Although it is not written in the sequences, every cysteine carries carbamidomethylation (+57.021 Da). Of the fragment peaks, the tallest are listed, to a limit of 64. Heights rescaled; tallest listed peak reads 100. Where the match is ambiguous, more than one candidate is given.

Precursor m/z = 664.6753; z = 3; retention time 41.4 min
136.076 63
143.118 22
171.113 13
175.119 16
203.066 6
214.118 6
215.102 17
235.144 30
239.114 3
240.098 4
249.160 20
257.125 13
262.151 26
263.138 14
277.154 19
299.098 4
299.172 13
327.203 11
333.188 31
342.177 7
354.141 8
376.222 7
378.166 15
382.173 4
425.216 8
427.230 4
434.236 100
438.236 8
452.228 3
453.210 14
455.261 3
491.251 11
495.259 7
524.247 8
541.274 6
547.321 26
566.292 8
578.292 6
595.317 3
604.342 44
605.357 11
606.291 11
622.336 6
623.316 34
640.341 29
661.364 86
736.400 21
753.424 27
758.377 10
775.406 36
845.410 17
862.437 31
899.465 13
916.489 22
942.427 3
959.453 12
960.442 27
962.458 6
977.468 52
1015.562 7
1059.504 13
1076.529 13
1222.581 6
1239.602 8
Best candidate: GLQQNVLYVDSNGGLTASR (confidence 99%)
Mods: none
Calculated monoisotopic mass: 1991.0072 Da
Precursor error: -1.6 ppm
Share of listed intensity explained: 90%
Protein: DNA repair protein RAD51 homolog 4 (RAD51D, O75771)
Position in protein: 127-145
Taxon: Homo sapiens
Neutral mass: 1991.004 Da
Residues the ladder does not order: G1-L2
Matched peaks: 175.119 y1 | 262.151 y2 | 333.188 y3 | 434.236 y4 | 547.321 y5 | 604.342 y6 | 661.364 y7 | 775.406 y8 | 862.437 y9 | 977.468 y10 | 1076.529 y11 | 1239.602 y12 | 171.113 b2 | 299.172 b3 | 427.230 b4 | 541.274 b5 | 640.341 b6 | 753.424 b7 | 916.489 b8 | 1015.562 b9 | 758.377 y8-NH3 | 845.410 y9-NH3 | 959.453 y10-H2O | 960.442 y10-NH3 | 1059.504 y11-NH3 | 1222.581 y12-NH3 | 524.247 b5-NH3 | 622.336 b6-H2O | 623.316 b6-NH3 | 736.400 b7-NH3 | 899.465 b8-NH3 | 143.118 a2 | 203.066 int. DS | 214.118 int. NV | 215.102 int. VD | 235.144 int. YV-CO | 249.160 int. LY-CO | 257.125 int. QQ | 263.138 int. YV | 277.154 int. LY | 327.203 int. NVL | 342.177 int. QNV | 376.222 int. VLY | 378.166 int. YVD | 455.261 int. QNVL | 491.251 int. LYVD | 136.076 immonium Y

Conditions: Sample species: Homo sapiens. Fragmentation was carried out by HCD.